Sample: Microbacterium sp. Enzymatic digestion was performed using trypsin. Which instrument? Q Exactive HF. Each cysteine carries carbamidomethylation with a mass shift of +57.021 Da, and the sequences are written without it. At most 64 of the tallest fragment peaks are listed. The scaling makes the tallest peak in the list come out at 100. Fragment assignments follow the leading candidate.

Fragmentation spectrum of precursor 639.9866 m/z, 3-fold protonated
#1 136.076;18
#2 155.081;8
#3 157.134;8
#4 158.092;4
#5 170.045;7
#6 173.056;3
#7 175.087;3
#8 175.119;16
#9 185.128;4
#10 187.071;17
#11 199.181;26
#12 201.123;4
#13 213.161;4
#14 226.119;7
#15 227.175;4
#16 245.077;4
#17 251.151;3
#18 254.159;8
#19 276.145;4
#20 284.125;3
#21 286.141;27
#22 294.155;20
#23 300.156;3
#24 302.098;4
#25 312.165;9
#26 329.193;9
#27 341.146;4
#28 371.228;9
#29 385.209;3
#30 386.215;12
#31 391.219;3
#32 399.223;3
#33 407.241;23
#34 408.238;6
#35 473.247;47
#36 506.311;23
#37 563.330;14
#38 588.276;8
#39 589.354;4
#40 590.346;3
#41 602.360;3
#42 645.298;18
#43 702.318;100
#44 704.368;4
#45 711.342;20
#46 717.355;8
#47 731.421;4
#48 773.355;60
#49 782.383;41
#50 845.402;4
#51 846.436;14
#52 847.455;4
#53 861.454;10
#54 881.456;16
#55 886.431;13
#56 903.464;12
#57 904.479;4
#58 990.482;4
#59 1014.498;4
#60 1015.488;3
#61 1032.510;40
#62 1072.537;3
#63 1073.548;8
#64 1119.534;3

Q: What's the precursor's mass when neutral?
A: Evaluating 3 × (m/z − 1.00728) gives 1916.938 Da.

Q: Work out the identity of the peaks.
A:
175.119: y1
329.193: y3
386.215: y4
473.247: y5
588.276: y6
645.298: y7
702.318: y8
773.355: y9
886.431: y10
1015.488: y11
294.155: b3
407.241: b4
506.311: b5
563.330: b6
731.421: b8
846.436: b9
903.464: b10
1032.510: b11
158.092: y1-NH3
312.165: y3-NH3
276.145: b3-H2O
1014.498: b11-H2O
155.081: internal-GP
157.134: internal-LA-CO
173.056: internal-DG
185.128: internal-LA
187.071: internal-AD
213.161: internal-LV
226.119: internal-GPA
251.151: internal-HL
284.125: internal-PAD
300.156: internal-GEL
302.098: internal-DGE
341.146: internal-GPAD

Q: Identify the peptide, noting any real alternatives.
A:
  GVHLVGPADGELAGGDSGPGR (99%)

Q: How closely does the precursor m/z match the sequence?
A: Expected m/z 639.9853; deviation +2.0 ppm.

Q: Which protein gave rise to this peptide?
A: Coenzyme A biosynthesis bifunctional protein CoaBC (coaBC, A0AAD3X4M1, Microbacterium maritypicum), residues 145 to 165.